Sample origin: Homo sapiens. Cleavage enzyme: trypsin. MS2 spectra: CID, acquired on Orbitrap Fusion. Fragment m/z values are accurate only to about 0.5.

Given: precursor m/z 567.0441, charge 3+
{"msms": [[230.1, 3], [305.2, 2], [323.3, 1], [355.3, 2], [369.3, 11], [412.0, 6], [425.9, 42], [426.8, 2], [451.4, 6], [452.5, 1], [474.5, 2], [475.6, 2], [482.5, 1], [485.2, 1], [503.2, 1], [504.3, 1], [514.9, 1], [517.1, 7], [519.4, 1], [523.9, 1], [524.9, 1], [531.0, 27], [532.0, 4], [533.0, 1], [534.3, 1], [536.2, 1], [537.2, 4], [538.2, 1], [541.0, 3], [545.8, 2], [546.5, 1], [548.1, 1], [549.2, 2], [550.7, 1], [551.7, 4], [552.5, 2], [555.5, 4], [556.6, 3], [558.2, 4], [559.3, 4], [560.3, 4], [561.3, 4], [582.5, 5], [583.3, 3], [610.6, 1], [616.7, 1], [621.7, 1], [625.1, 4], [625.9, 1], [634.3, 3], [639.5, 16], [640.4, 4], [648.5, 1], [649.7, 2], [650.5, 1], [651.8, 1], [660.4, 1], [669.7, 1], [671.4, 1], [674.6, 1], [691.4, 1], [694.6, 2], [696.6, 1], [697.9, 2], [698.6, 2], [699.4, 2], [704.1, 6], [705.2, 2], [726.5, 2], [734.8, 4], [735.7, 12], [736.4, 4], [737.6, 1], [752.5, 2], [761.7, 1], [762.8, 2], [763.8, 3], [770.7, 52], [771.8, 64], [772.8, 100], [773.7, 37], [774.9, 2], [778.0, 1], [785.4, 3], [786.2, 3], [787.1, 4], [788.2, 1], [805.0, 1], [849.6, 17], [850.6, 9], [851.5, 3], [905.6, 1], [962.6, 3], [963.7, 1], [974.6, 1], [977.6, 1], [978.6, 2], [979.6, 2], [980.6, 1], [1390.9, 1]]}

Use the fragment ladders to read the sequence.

The 3+ precursor ion, m/z 567.0441, has neutral mass 1698.110 Da.

y ladder, read from the C-terminal end, beginning with water plus a proton (19.018):
y1 451.4: +432.4 = K(+304.21)
y2 582.5: +131.1 = M
y3 639.5: +57.0 = G
y5 849.6: +210.1 = a gap that fits L/I + P (order open)
y6 962.6: +113.0 = L/I
Subtracting the last y ion from MH+: 736.5 = K(+304.21) with the terminal +304.21

What the steps support is (+304.21)-K(+304.21)L{210.1}GMK(+304.21); they leave the rest open. Each L may be isoleucine.

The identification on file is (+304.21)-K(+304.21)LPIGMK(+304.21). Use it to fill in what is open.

210.1: PI, 210.137 by calculation
Peptide mass: 1698.105 Da (calculated).

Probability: 99%
Peak annotations:
531.0	b4++
849.6	y5
639.5	y3
369.3	b1++
451.4	y1
582.5	y2
625.1	b6++
640.4	y3 isotope
962.6	y6
963.7	y6 isotope
452.5	y1 isotope